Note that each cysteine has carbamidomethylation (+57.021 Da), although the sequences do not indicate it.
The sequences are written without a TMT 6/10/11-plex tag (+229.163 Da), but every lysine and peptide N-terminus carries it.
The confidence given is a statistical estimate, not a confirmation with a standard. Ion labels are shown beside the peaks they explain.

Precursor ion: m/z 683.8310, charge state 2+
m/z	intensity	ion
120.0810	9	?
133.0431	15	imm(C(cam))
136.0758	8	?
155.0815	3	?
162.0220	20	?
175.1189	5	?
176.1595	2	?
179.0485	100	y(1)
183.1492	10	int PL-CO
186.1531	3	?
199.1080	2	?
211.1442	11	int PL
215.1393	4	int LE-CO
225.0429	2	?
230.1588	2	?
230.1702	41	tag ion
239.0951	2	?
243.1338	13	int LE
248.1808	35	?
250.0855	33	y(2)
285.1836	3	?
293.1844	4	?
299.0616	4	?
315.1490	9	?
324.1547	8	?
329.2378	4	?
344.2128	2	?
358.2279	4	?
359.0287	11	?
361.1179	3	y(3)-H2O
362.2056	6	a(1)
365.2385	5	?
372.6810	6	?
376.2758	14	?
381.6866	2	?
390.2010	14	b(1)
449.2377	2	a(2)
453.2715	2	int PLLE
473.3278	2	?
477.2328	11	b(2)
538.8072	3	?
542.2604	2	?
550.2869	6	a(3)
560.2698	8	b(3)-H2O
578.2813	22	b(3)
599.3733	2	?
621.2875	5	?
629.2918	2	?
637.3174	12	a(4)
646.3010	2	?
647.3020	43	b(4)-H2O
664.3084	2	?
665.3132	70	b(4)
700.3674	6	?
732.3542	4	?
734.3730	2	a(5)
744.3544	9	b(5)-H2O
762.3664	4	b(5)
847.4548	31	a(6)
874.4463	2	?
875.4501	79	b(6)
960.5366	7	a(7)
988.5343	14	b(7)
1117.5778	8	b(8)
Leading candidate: CSTSPLLEAC
Confidence: near certain, 99%
Modified residues: only the fixed ones | Elemental formula: C53[13C]4H96N13[15N]O20S2 | Calculated mass: 1365.6471 Da | Error: +0.2 ppm | Share of listed intensity explained: 74% | Cleavages seen: 9 of 9 | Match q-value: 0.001 | Protein: Lactotransferrin (LTF, P02788) | Residues: 696-705 | Protein's organism: Homo sapiens | Observed mass: 1365.647 Da

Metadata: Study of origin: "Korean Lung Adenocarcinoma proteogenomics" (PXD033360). In terms of species, the sample is from Homo sapiens. Sample conditions: material: lung tissue; clinical group: never-smoker lung adenocarcinoma without EGFR or ALK alteration; extract: tryptic peptides, high-pH reversed-phase fraction, global proteome; fraction: 4. Protease for the digest: trypsin. Fragmentation by HCD; spectra measured on Q Exactive.